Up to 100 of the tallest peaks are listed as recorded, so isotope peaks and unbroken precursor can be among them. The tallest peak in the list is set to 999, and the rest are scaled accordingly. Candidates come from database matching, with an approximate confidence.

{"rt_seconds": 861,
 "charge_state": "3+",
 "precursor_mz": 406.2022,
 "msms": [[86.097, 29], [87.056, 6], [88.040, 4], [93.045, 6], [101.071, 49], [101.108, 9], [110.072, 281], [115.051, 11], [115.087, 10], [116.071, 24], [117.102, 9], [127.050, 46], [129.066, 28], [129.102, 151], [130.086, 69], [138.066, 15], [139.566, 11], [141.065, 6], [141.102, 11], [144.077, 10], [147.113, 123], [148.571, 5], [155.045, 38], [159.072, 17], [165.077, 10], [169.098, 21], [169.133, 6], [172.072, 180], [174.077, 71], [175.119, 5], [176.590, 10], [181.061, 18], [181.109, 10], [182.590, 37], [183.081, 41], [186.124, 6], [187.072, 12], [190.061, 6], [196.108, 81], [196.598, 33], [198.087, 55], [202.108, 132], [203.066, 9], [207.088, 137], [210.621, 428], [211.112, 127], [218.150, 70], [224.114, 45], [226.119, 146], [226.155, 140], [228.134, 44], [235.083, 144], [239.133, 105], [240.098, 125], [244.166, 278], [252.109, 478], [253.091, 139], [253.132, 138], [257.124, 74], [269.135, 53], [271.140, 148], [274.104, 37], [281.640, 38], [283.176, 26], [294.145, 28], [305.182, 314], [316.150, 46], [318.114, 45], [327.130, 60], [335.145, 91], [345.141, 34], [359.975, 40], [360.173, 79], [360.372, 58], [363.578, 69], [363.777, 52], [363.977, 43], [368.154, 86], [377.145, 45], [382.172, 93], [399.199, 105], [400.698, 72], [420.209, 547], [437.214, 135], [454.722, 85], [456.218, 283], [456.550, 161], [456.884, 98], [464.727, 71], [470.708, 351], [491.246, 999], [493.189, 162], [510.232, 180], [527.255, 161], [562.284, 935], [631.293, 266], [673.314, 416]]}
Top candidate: GNVQQQAADSAK
Assignment confidence: almost certain, 99%
Theoretical neutral mass: 1215.5844 Da
Precursor error: +0.3 ppm
Share of listed intensity explained: 50%
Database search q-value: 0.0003
Species: Solanum tuberosum
Measured neutral mass: 1215.585 Da
Annotated peaks:
- y1, 147.113
- y2, 218.150
- y3, 305.182
- y4, 420.209
- y5, 491.246
- y6, 562.284
- b2, 172.072
- b3, 271.140
- b4, 399.199
- b5, 527.255
- y1-H2O, 129.102
- y1-NH3, 130.086
- y7-NH3, 673.314
- y8-H2O 2+, 400.698
- y9-H2O 2+, 464.727
- b2-NH3, 155.045
- b3-H2O, 253.132
- b4-NH3, 382.172
- b5-NH3, 510.232
- a2, 144.077
- internal-AD, 187.072
- internal-DS, 203.066
- internal-VQ, 228.134
- internal-QQ, 257.124
- internal-ADS, 274.104
- internal-AADS, 345.141
- internal-QQQA, 456.218
- N immonium, 87.056
- D immonium, 88.040
- Q immonium, 101.071
- K immonium, 101.108

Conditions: Sample: Solanum tuberosum. Sample details: material: recombinant protein (GST-StBPA) in vitro kinase reaction; treatment: MBP-StBAK1 kinase domain. Proteolysis was carried out with trypsin. The instrument in this experiment was Q Exactive.